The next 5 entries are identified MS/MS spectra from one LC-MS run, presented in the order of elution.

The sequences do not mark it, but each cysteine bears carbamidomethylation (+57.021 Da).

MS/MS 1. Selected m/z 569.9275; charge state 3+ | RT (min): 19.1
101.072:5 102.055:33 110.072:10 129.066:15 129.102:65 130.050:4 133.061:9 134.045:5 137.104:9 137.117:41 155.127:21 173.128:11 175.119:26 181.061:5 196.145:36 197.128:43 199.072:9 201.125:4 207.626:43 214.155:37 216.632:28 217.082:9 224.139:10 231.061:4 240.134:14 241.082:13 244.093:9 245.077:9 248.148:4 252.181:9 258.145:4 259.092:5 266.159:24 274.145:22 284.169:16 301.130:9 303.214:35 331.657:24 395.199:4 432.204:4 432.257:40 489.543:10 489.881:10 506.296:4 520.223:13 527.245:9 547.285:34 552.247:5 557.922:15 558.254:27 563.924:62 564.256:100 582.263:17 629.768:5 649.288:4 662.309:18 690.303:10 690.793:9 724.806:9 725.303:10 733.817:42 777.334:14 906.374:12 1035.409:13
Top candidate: QISSEKEEDDN(deam)EKR (confidence 99%)
Calculated mass: 1706.7595 Da
Labelled peaks:
101.072 5 a1
102.055 33 imm E
110.072 10 none
129.066 15 none
129.102 65 none
130.050 4 none
133.061 9 none
134.045 5 none
137.104 9 none
137.117 41 none
155.127 21 none
173.128 11 internal IS-28
175.119 26 y1
181.061 5 none
196.145 36 none
197.128 43 none
199.072 9 internal SE-18
201.125 4 internal IS
207.626 43 y3-18(2+)
214.155 37 a2
216.632 28 y3(2+)
217.082 9 internal SE
224.139 10 b2-18
231.061 4 internal DD
240.134 14 internal EK-18
241.082 13 internal EE-18
244.093 9 none
245.077 9 internal ED
248.148 4 none
252.181 9 none
258.145 4 internal EK
259.092 5 internal EE
266.159 24 none
274.145 22 y4(2+)
284.169 16 none
301.130 9 none
303.214 35 y2
331.657 24 y5(2+)
395.199 4 none
432.204 4 none
432.257 40 y3
489.543 10 y12(3+)
489.881 10 y12(3+) isotope
506.296 4 none
520.223 13 none
527.245 9 b5-18
547.285 34 y4
552.247 5 none
557.922 15 none
558.254 27 none
563.924 62 p-18(3+)
564.256 100 p-17(3+)
582.263 17 y9(2+)
629.768 5 none
649.288 4 none
662.309 18 y5
690.303 10 y11(2+)
690.793 9 none
724.806 9 y12-18(2+)
725.303 10 y12-17(2+)
733.817 42 y12(2+)
777.334 14 y6
906.374 12 y7
1035.409 13 y8

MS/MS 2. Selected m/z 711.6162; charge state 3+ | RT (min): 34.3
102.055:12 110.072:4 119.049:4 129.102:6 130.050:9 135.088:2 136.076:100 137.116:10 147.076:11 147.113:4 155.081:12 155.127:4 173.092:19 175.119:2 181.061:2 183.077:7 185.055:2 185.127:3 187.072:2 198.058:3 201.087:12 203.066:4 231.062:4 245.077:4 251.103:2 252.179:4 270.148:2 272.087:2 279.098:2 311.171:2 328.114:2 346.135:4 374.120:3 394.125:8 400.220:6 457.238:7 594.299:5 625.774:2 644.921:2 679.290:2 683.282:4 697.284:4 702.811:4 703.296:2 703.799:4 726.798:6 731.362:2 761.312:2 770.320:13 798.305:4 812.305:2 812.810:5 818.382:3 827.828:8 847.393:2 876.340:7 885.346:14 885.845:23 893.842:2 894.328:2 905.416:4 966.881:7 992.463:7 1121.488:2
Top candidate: EAYN(deam)DSSDEESSSHHGPGVQ (confidence 99%)
Calculated mass: 2131.8203 Da
Labelled peaks:
102.055 12 a1
110.072 4 imm H
119.049 4 none
129.102 6 none
130.050 9 y1-17
135.088 2 none
136.076 100 imm Y
137.116 10 none
147.076 11 y1
147.113 4 none
155.081 12 internal GP
155.127 4 none
173.092 19 a2
175.119 2 none
181.061 2 none
183.077 7 b2-18
185.055 2 internal DS-18
185.127 3 none
187.072 2 none
198.058 3 none
201.087 12 b2
203.066 4 internal DS
231.062 4 internal N(deam)D
245.077 4 internal DE
251.103 2 internal YN(deam)-28
252.179 4 none
270.148 2 none
272.087 2 none
279.098 2 internal YN(deam)
311.171 2 internal GPGV
328.114 2 none
346.135 4 b3-18
374.120 3 internal DEE
394.125 8 internal YN(deam)D
400.220 6 y4
457.238 7 y5
594.299 5 y6
625.774 2 y12(2+)
644.921 2 y18(3+)
679.290 2 none
683.282 4 y13(2+)
697.284 4 none
702.811 4 none
703.296 2 none
703.799 4 none
726.798 6 y14(2+)
731.362 2 y7
761.312 2 y15-18(2+)
770.320 13 y15(2+)
798.305 4 none
812.305 2 none
812.810 5 none
818.382 3 y8
827.828 8 y16(2+)
847.393 2 none
876.340 7 y17-18(2+)
885.346 14 y17(2+)
885.845 23 y17(2+) isotope
893.842 2 none
894.328 2 none
905.416 4 y9
966.881 7 y18(2+)
992.463 7 y10
1121.488 2 y11

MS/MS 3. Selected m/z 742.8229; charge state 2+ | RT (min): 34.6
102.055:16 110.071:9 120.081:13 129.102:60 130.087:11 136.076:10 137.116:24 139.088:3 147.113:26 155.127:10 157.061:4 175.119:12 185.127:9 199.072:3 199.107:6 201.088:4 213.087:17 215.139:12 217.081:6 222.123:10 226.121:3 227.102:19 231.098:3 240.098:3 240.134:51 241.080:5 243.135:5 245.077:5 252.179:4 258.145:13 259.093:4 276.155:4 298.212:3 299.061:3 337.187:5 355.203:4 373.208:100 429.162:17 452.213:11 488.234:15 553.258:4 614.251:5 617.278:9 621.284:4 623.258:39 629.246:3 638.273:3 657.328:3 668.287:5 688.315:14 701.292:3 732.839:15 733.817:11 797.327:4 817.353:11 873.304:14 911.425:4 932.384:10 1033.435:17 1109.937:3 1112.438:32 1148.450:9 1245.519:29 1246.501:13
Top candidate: (pyro)-QKPDTDEAEDPEK (confidence 99%)
Calculated mass: 1483.6314 Da
Labelled peaks:
102.055 16 imm E
110.071 9 none
120.081 13 none
129.102 60 y1-18
130.087 11 y1-17
136.076 10 none
137.116 24 none
139.088 3 none
147.113 26 y1
155.127 10 none
157.061 4 none
175.119 12 none
185.127 9 none
199.072 3 internal DT-18
199.107 6 internal PE-28
201.088 4 internal EA
213.087 17 internal PD
215.139 12 none
217.081 6 internal DT
222.123 10 b2-18
226.121 3 none
227.102 19 internal PE
231.098 3 none
240.098 3 none
240.134 51 b2
241.080 5 none
243.135 5 none
245.077 5 internal DE
252.179 4 none
258.145 13 y2-18
259.093 4 none
276.155 4 y2
298.212 3 none
299.061 3 none
337.187 5 b3
355.203 4 none
373.208 100 y3
429.162 17 internal PDTD
452.213 11 b4
488.234 15 y4
553.258 4 b5
614.251 5 y11-18(2+)
617.278 9 y5
621.284 4 none
623.258 39 y11(2+)
629.246 3 none
638.273 3 none
657.328 3 none
668.287 5 b6
688.315 14 y6
701.292 3 none
732.839 15 none
733.817 11 p-18(2+)
797.327 4 b7
817.353 11 y7
873.304 14 none
911.425 4 none
932.384 10 y8
1033.435 17 y9
1109.937 3 none
1112.438 32 b10
1148.450 9 y10
1245.519 29 y11
1246.501 13 none

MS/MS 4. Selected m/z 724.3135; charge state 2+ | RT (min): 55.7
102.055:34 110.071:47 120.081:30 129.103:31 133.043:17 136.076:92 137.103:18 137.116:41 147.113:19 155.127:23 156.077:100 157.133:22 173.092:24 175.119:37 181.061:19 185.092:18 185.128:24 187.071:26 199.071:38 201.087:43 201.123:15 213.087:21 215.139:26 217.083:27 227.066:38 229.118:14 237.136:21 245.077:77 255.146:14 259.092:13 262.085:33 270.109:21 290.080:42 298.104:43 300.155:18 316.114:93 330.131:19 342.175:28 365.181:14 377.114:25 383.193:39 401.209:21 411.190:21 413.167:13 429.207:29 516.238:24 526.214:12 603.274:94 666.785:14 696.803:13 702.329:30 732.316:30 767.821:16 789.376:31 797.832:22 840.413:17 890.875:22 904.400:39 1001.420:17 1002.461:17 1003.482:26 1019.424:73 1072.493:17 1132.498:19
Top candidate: EDALDDSVSSSSVH (confidence 99%)
Calculated mass: 1446.6110 Da
Labelled peaks:
102.055 34 a1
110.071 47 imm H
120.081 30 none
129.103 31 none
133.043 17 none
136.076 92 none
137.103 18 none
137.116 41 none
147.113 19 none
155.127 23 none
156.077 100 y1
157.133 22 internal AL-28
173.092 24 none
175.119 37 none
181.061 19 none
185.092 18 none
185.128 24 internal AL
187.071 26 internal DA
199.071 38 none
201.087 43 none
201.123 15 internal LD-28
213.087 21 none
215.139 26 none
217.083 27 a2
227.066 38 b2-18
229.118 14 internal LD
237.136 21 y2-18
245.077 77 b2
255.146 14 y2
259.092 13 none
262.085 33 none
270.109 21 none
290.080 42 none
298.104 43 b3-18
300.155 18 internal DAL
316.114 93 b3
330.131 19 none
342.175 28 y3
365.181 14 none
377.114 25 none
383.193 39 none
401.209 21 none
411.190 21 b4-18
413.167 13 none
429.207 29 y4
516.238 24 y5
526.214 12 b5-18
603.274 94 y6
666.785 14 none
696.803 13 none
702.329 30 y7
732.316 30 none
767.821 16 none
789.376 31 y8
797.832 22 none
840.413 17 none
890.875 22 none
904.400 39 y9
1001.420 17 b10-18
1002.461 17 none
1003.482 26 none
1019.424 73 b10
1072.493 17 none
1132.498 19 y11

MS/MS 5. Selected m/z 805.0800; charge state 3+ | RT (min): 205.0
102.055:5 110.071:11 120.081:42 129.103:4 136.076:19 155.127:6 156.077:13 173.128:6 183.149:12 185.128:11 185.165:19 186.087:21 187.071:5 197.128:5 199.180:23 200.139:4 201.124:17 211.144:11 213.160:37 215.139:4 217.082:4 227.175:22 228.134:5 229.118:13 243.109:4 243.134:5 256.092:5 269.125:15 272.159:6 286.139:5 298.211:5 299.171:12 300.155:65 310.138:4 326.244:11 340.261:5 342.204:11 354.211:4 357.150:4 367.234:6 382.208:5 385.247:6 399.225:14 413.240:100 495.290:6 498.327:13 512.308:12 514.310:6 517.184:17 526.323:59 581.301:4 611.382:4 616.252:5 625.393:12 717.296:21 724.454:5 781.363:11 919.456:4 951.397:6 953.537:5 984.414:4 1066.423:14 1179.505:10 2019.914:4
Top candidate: VLIIDAVQPGNILDSFTVCNSH with an M+1 precursor (confidence 85%); else none of these (confidence 15%)
Calculated mass: 2411.2155 Da
Labelled peaks:
102.055 5 none
110.071 11 imm H
120.081 42 imm F
129.103 4 none
136.076 19 none
155.127 6 none
156.077 13 y1
173.128 6 none
183.149 12 none
185.128 11 none
185.165 19 a2
186.087 21 none
187.071 5 none
197.128 5 none
199.180 23 none
200.139 4 none
201.124 17 none
211.144 11 none
213.160 37 b2
215.139 4 none
217.082 4 none
227.175 22 none
228.134 5 none
229.118 13 none
243.109 4 y2
243.134 5 none
256.092 5 none
269.125 15 internal PGN
272.159 6 none
286.139 5 internal DAV
298.211 5 none
299.171 12 internal AVQ
300.155 65 internal IDA
310.138 4 none
326.244 11 b3
340.261 5 internal LII
342.204 11 internal IID
354.211 4 none
357.150 4 y3
367.234 6 none
382.208 5 internal VQPG
385.247 6 none
399.225 14 internal IDAV
413.240 100 internal IIDA
495.290 6 internal PGNIL
498.327 13 none
512.308 12 none
514.310 6 none
517.184 17 y4
526.323 59 none
581.301 4 none
611.382 4 none
616.252 5 y5
625.393 12 b6
717.296 21 y6
724.454 5 b7
781.363 11 none
919.456 4 none
951.397 6 y8
953.537 5 none
984.414 4 none
1066.423 14 y9
1179.505 10 y10
2019.914 4 none

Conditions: Sample origin: Homo sapiens. Experimental condition: material: formalin-fixed paraffin-embedded tumor tissue; clinical group: diffuse large B-cell lymphoma; mixed: patient tumor and super-SILAC cell line standard; extract: tryptic peptides, strong anion exchange fractionation. Fragmentation mode: HCD.